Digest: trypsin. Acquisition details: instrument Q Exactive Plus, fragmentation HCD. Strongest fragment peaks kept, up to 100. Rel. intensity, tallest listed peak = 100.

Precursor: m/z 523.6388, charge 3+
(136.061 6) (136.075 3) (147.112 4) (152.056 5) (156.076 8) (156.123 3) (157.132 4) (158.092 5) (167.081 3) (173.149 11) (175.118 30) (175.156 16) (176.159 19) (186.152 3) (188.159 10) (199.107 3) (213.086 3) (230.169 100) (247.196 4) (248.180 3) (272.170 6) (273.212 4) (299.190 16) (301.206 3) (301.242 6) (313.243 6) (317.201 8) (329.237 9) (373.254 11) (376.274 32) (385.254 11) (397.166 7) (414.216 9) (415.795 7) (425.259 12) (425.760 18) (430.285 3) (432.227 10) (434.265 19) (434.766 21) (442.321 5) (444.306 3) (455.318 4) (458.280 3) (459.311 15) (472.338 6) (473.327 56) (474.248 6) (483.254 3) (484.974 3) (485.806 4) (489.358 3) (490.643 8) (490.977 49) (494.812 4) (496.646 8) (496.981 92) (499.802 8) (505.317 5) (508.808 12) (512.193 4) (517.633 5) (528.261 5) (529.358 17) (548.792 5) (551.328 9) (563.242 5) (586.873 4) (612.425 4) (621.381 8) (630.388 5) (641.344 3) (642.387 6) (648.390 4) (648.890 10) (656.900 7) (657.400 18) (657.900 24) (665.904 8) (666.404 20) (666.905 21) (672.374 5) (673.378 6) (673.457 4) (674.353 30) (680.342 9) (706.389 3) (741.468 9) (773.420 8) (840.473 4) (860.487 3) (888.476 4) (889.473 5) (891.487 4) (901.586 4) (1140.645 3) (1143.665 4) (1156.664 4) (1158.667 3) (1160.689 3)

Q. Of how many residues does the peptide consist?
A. Peptide length = 7 residues.

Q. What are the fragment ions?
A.
| m/z | ion |
|---|---|
| 376.274 | y1 |
| 473.327 | y2 |
| 415.795 | y3(2+) |
| 472.338 | y4(2+) |
| 529.358 | y5(2+) |
| 586.873 | y6(2+) |
| 397.166 | b1 |
| 512.193 | b2 |
| 548.792 | b5(2+) |
| 455.318 | y2-H2O |
| 414.216 | b2-H3PO4 |
| 528.261 | b3-H3PO4 |
| 641.344 | b4-H3PO4 |
| 499.802 | b5-H3PO4(2+) |
| 490.977 | precursor-H3PO4(3+) |
| 517.633 | precursor-H2O(3+) |
| 230.169 | cleaved tag |

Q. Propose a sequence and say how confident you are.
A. (+229.16)-S(+79.97)DNIK(+229.16)PK(+229.16)
Confidence: 99%

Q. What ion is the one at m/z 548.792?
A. What appears at m/z 548.792 is b5(2+), namely the first 5 residues (SDNIK), charge 2+.

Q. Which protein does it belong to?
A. Survival motor neuron protein (SMN1, Q16637), residues 180 to 186.

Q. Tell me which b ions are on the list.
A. b1, b2 and b5.